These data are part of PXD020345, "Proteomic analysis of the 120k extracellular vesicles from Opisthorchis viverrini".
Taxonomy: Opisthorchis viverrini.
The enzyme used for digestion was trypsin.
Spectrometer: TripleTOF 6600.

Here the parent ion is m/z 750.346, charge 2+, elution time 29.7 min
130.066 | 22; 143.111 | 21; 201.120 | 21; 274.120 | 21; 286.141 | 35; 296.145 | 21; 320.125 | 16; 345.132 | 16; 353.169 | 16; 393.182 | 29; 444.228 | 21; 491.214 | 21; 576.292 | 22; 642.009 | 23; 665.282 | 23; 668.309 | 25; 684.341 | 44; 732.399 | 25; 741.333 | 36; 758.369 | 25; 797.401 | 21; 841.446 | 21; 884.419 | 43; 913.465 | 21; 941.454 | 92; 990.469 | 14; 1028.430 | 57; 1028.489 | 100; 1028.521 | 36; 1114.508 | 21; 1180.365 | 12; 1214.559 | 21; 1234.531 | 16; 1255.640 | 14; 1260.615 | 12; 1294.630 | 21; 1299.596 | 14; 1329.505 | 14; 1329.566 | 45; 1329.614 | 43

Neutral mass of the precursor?
First m/z − 1.00728, then × 2: 1498.677 Da.

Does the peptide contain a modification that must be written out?
Negative.

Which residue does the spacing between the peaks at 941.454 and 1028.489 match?
The distance between the peaks is 87.035, which fits the residue mass of serine (S), 87.032.

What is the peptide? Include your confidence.
VADWSGSLYQDMK
Confidence: 0.99

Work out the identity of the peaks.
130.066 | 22 [unknown]; 143.111 | 21 [unknown]; 201.120 | 21 [unknown]; 274.120 | 21 [unknown]; 286.141 | 35 [b3]; 296.145 | 21 [unknown]; 320.125 | 16 [unknown]; 345.132 | 16 [unknown]; 353.169 | 16 [unknown]; 393.182 | 29 [y3]; 444.228 | 21 [unknown]; 491.214 | 21 [unknown]; 576.292 | 22 [unknown]; 642.009 | 23 [unknown]; 665.282 | 23 [y11++]; 668.309 | 25 [unknown]; 684.341 | 44 [unknown]; 732.399 | 25 [unknown]; 741.333 | 36 [parent-H2O++]; 758.369 | 25 [unknown]; 797.401 | 21 [y6]; 841.446 | 21 [unknown]; 884.419 | 43 [y7]; 913.465 | 21 [unknown]; 941.454 | 92 [y8]; 990.469 | 14 [unknown]; 1028.430 | 57 [unknown]; 1028.489 | 100 [y9]; 1028.521 | 36 [unknown]; 1114.508 | 21 [unknown]; 1180.365 | 12 [unknown]; 1214.559 | 21 [y10]; 1234.531 | 16 [unknown]; 1255.640 | 14 [unknown]; 1260.615 | 12 [unknown]; 1294.630 | 21 [unknown]; 1299.596 | 14 [unknown]; 1329.505 | 14 [unknown]; 1329.566 | 45 [y11]; 1329.614 | 43 [unknown]

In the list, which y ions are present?
y3, y6, y7, y8, y9, y10 and y11.